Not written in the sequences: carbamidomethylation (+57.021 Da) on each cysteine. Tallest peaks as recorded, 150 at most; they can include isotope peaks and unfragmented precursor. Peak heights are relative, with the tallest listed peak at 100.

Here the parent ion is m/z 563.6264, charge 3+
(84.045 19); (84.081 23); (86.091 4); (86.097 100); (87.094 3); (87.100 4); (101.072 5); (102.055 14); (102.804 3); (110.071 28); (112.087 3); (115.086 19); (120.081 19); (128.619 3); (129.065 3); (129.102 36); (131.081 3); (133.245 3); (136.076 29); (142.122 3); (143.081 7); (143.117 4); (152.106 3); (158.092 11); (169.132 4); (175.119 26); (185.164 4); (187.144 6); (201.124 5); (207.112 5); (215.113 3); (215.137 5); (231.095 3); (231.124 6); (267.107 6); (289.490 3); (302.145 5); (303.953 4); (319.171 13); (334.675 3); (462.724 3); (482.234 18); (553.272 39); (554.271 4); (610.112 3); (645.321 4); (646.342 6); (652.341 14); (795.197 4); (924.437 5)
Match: KHEAIETDIVAYSGR
Est. probability: 0.90
Elemental formula: C73H117N21O25 | Calculated monoisotopic mass: 1687.8529 Da | Mass error: +2.6 ppm | Bonds covered: 6 of 14 | Protein's organism: Felis catus | Measured neutral mass: 1687.857 Da
Fragment ions: 86.097: immonium L/I | 553.272: y5 | 136.076: immonium Y | 110.071: immonium H | 175.119: y1 | 84.081: immonium K-NH3 | 84.045: immonium E-H2O | 482.234: y4 | 102.055: immonium E | 652.341: y6 | 319.171: y3 | 158.092: y1-NH3 | 267.107: int HE | 302.145: y3-NH3 | 924.437: b8 | 87.100: immonium L/I 13C | 554.271: y5 13C | 215.113: y2-NH3 | 231.095: int ET | 462.724: b8 2+ | 112.087: immonium R-NH3

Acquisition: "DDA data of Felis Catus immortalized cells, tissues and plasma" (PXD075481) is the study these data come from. Origin (species): Felis catus. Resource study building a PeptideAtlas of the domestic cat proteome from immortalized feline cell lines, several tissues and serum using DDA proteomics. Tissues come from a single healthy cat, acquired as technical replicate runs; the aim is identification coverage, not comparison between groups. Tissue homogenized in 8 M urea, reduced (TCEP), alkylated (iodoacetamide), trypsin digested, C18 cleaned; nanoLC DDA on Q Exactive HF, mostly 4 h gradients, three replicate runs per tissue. Recorded for this sample: material: brain tissue; health: healthy. Enzyme used for proteolysis: trypsin. MS instrument: Q Exactive HF | fragmentation: HCD.